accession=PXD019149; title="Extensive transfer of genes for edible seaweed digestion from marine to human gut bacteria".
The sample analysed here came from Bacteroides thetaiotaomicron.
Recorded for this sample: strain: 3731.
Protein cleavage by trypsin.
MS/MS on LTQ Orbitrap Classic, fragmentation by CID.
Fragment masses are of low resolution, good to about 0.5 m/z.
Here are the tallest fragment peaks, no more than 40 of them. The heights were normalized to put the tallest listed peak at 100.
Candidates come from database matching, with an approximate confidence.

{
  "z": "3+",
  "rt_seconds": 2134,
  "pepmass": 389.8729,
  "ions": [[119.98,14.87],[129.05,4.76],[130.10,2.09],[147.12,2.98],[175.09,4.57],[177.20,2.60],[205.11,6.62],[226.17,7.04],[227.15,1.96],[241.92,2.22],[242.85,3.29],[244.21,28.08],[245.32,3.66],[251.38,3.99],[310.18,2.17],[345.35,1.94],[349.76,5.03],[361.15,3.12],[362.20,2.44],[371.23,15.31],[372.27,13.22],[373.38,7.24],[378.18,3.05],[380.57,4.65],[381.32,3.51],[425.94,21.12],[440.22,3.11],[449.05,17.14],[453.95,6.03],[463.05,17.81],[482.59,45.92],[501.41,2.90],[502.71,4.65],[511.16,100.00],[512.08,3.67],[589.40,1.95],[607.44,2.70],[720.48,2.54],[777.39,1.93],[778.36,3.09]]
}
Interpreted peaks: 147.12 is y1 +K | 244.21 is y2 +P | 501.41 is y4 +KE | 251.38 is y4 2+ | 425.94 is y7 2+ +AYD | 482.59 is y8 2+ +I | 205.11 is b2 +FG | 463.05 is b8 2+ | 226.17 is y2-H2O | 371.23 is b4-H2O | 177.20 is a2 | 511.16 is y9 2+ or b9 2+ | 119.98 is immonium F
Sequence: FGIAYDKEPK
Confidence: 99%
PTMs: none
Formula: C55H82N12O16
Mass error: -0.3 ppm
Explained intensity: 70%
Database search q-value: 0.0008
Neutral mass: 1166.597 Da
Stretches of unproven order: F1-G2, A4-D6, K7-E8